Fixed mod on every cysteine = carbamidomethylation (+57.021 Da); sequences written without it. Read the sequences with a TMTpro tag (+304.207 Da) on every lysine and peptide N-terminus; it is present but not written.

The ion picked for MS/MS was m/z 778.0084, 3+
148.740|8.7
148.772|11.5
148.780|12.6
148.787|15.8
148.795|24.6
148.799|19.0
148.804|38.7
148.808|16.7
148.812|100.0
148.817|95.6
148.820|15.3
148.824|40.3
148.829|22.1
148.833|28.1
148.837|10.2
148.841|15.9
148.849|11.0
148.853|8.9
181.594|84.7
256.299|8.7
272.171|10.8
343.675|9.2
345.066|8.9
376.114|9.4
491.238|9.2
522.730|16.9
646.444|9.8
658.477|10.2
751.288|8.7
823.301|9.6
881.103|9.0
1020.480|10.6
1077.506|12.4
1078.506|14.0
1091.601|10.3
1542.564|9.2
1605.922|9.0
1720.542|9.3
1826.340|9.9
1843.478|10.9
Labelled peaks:
272.171 → y2 +PR
343.675 → b3^2+ +EHD
522.730 → b6^2+ +NED
1020.480 → y9-H3PO4
1077.506 → y10-H3PO4
1078.506 → y10-H3PO4 isotope
Call: EHDNEDLGDS[Phospho]AENHLPR
How sure: 90%
Mods: phosphorylation on S10
Formula: C86[13C]7H144N27[15N]2O39P
Intensity explained: 9%
Backbone bonds with an ion: 3 of 16
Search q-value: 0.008
Observed mass: 2331.003 Da
Order taken from the database: E1-D3, N4-D6, L7-L15, P16-R17

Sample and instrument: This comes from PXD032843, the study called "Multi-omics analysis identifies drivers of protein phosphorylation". The biological source of the sample is Mus musculus. Experimental condition: strain: Collaborative Cross strains (mixed in multiplex); material: heart; treatment: fasted 6 hours; extract: Fe-NTA phosphopeptide enrichment; multiplexed samples: male and female mice of 58 Collaborative Cross strains plus pooled reference. Proteolysis was carried out with trypsin. Fragmentation was done with HCD.